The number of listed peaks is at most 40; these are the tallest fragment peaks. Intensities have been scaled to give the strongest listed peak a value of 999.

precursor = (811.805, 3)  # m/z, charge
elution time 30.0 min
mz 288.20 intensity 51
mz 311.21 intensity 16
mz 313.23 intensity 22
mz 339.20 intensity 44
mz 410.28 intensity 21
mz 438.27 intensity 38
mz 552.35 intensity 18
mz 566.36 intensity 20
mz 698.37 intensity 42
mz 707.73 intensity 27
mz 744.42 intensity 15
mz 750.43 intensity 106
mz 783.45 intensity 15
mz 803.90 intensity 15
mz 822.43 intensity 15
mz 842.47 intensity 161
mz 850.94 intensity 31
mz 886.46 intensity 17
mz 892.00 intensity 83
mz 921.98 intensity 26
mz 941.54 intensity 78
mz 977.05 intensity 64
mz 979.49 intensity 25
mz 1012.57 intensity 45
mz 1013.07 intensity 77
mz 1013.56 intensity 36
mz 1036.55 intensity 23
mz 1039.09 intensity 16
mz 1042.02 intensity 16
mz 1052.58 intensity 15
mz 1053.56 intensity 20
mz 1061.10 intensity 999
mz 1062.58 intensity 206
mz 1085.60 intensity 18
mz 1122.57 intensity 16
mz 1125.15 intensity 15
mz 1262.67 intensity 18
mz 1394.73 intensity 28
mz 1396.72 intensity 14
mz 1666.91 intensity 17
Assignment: ALKPAAVVPFTPRPPLYPTELR
Match probability: 90%
Modifications: none
Calculated monoisotopic mass: 2432.3944 Da
Share of listed intensity explained: 75%
Bonds covered: 9 of 21
Species: Myxococcus xanthus
Explained peaks: 288.20 (y2), 313.23 (b3), 339.20 (internal-PAAV), 410.28 (b4), 438.27 (internal-PAAVV), 552.35 (b6), 707.73 (y19+++), 750.43 (y20+++), 842.47 (y14++), 892.00 (y15++), 941.54 (y16++), 977.05 (y17++), 1012.57 (y18++), 1013.07 (y18++ isotope), 1052.58 (y19-NH3++), 1061.10 (y19++), 1085.60 (y9), 1125.15 (y20++), 1666.91 (y14-NH3)

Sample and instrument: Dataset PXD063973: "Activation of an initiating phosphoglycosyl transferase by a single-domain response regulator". Sampled organism(s): Myxococcus xanthus DK 1622. Proteins were subjected to digestion with trypsin. The mass spectrometer used was Orbitrap Exploris 480, with HCD as the fragmentation method.